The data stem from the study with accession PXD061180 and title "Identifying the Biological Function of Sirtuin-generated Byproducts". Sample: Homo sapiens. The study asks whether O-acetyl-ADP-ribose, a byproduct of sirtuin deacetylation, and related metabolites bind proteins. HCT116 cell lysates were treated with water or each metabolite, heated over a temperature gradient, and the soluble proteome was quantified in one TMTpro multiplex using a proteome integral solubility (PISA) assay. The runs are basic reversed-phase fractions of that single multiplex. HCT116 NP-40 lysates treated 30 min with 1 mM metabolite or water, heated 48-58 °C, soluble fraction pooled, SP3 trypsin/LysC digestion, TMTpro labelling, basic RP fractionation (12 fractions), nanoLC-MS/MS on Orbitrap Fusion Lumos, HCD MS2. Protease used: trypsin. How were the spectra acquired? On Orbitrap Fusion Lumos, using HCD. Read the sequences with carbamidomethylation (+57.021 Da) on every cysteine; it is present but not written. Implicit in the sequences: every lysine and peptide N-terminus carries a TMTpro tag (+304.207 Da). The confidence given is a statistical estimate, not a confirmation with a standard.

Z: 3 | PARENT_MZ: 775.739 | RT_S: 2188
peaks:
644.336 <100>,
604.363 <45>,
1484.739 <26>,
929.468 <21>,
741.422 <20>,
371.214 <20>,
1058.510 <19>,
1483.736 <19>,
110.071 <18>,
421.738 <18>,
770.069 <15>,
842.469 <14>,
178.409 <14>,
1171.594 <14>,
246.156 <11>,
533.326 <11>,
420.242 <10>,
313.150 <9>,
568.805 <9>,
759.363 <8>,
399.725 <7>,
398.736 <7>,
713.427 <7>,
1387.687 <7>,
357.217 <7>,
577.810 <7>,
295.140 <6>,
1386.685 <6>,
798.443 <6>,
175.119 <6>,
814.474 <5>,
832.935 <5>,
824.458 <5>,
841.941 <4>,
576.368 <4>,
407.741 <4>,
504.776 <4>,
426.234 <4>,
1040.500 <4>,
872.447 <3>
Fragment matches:
ion	m/z
y1 +R	175.119
y2 +A	246.156
y6	644.336
y7 +D	759.363
y8 +L	872.447
y9 +G	929.468
y10 +E	1058.510
y11 +L	1171.594
y13 +SQ	1386.685
y14 +P	1483.736
b1 +D	420.242
b2 +L	533.326
b3 +A	604.363
b4 +H	741.422
b4(2+)	371.214
b5 +T	842.469
b5(2+)	421.738
b8(2+) +PSQ	577.810
y10-H2O	1040.500
b5-H2O	824.458
b7-H2O(2+)	504.776
b8-H2O(2+)	568.805
a3	576.368
a4	713.427
a5	814.474
prec-NH3(3+)	770.069
int(PSQ-H2O)	295.140
int(PSQ)	313.150
int(PSQL)	426.234
immonium H	110.071
y13 13C	1387.687
y14 13C	1484.739
Proposed sequence: DLAHTPSQLEGLDPATEAR
How sure: 99%
Next best: none
Chemical formula: C93[13C]7H162N26[15N]2O35
Calculated mass: 2324.1933 Da
Share of listed intensity explained: 90%
Source protein: Cyclin-K (CCNK, O75909)
Location: 30-48
Protein's organism: Homo sapiens
Neutral mass: 2324.195 Da
Order taken from the database: S7-Q8, P14-E17